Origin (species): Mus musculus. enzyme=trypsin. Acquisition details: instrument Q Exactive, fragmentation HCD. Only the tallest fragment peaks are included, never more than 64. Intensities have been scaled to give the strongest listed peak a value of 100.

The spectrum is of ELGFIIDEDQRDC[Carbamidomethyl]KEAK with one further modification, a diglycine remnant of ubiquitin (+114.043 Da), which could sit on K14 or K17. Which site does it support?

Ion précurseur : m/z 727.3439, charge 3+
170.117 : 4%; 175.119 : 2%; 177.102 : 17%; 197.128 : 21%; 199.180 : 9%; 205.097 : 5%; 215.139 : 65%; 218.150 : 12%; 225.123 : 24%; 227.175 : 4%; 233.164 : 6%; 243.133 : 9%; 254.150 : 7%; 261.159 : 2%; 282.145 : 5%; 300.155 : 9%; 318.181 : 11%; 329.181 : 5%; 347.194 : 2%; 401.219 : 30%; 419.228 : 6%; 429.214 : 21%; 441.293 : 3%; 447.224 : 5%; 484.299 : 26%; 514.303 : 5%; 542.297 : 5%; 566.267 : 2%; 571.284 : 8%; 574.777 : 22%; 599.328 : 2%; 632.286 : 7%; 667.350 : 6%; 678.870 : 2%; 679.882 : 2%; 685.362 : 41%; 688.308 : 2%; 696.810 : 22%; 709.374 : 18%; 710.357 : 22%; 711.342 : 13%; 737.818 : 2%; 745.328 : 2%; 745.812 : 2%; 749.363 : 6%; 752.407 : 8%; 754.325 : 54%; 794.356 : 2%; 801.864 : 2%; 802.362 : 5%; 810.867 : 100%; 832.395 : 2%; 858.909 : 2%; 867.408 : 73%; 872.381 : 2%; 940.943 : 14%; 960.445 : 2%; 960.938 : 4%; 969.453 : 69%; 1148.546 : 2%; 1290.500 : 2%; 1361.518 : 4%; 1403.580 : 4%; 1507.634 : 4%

There is a fit between y_2 at 218.150 and y_3 at 347.194 and K14, and none between y_2 at 218.150 and y_3 at 347.194 and K17. The site turns out to be K14: ELGFIIDEDQRDC[Carbamidomethyl]K[GG]EAK.

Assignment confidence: high, 85%
Peak identities: [(218.150, "y_2 +AK"), (347.194, "y_3 +E"), (749.363, "y_5 +C[Carbamidomethyl]K[GG]"), (1148.546, "y_8 +QRD"), (574.777, "y_8 2+"), (632.286, "y_9 2+ +D"), (696.810, "y_10 2+ +E"), (1507.634, "y_11 +D"), (754.325, "y_11 2+"), (810.867, "y_12 2+ +I"), (867.408, "y_13 2+ +I"), (940.943, "y_14 2+ +F"), (969.453, "y_15 2+ +G"), (243.133, "b_2 +EL"), (300.155, "b_3 +G"), (447.224, "b_4 +F"), (329.181, "y_3-H2O"), (566.267, "y_8-NH3 2+"), (745.812, "y_11-NH3 2+"), (801.864, "y_12-H2O 2+"), (960.445, "y_15-H2O 2+"), (960.938, "y_15-NH3 2+"), (225.123, "b_2-H2O"), (282.145, "b_3-H2O"), (429.214, "b_4-H2O"), (542.297, "b_5-H2O"), (215.139, "a_2"), (419.228, "a_4"), (177.102, "GF-CO internal"), (199.180, "II-CO internal"), (205.097, "GF internal"), (227.175, "II internal"), (233.164, "FI-CO internal"), (261.159, "FI internal"), (318.181, "LGF internal")]